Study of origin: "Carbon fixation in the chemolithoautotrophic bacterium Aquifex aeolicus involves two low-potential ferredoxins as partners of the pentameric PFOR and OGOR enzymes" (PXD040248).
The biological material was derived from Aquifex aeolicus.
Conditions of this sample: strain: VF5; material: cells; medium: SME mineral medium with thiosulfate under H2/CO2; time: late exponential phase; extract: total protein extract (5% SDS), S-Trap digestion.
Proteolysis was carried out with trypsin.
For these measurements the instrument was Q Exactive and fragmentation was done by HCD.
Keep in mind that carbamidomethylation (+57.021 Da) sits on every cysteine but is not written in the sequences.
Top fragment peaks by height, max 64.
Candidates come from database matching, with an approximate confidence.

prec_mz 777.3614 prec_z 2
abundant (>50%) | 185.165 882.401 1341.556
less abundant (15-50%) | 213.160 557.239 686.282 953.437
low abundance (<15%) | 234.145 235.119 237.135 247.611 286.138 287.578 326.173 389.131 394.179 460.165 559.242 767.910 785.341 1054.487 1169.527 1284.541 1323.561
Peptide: VIGDDTAPVEYCSK
Assignment confidence: 99%
Modifications: only the fixed ones
Bond coverage: 10 of 13
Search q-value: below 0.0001
From protein: Thiamine-monophosphate kinase (thiL, O67883)
Neutral mass: 1552.708 Da
Peak identities:
185.165,a2
213.160,b2
234.145,y2
286.138,int. IGD
326.173,int. PVE
389.131,int. GDDT
394.179,y3
557.239,y4
686.282,y5
785.341,y6
882.401,y7
953.437,y8
1054.487,y9
1284.541,y11
1323.561,y12-H2O
1341.556,y12